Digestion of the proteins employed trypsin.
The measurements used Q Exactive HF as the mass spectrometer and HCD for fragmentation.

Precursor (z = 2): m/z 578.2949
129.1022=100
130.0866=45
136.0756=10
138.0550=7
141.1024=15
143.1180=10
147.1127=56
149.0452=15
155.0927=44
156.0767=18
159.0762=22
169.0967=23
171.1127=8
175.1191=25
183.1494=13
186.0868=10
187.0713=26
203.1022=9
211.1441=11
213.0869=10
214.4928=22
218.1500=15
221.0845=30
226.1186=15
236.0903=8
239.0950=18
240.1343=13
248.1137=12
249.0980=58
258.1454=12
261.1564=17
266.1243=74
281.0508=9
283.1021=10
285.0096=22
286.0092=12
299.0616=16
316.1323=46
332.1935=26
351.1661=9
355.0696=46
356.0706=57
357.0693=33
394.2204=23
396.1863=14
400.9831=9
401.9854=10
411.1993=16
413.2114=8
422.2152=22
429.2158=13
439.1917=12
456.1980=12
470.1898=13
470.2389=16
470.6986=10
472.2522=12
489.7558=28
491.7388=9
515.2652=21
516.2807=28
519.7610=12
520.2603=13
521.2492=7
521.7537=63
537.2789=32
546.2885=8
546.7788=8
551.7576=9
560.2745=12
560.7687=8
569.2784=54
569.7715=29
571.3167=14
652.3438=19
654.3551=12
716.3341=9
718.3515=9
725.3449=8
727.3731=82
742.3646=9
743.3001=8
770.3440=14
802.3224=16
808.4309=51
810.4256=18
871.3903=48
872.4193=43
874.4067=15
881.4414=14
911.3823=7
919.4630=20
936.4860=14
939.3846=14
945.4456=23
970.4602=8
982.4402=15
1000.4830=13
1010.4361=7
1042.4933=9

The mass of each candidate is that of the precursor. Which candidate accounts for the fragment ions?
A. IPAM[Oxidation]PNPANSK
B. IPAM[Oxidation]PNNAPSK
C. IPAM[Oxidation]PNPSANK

Pick C, IPAM[Oxidation]PNPSANK. Totals of matched b and y ions: 9 for A, 9 for B and 11 for C.

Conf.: confident
Annotation: y1-H2O (129.1022), y7 (727.3731), y10 2+ (521.7537), y1 (147.1127), internal-PAM[Oxidation] (316.1323), y1-NH3 (130.0866), y10-CH4SO 2+ (489.7558), y5 (516.2807), y3 (332.1935), y9 (945.4456), y2 (261.1564), y8 (874.4067), y9-CH4SO (881.4414), internal-PNPS (396.1863), b4 (429.2158), a2 (183.1494), b2 (211.1441), y10 (1042.4933)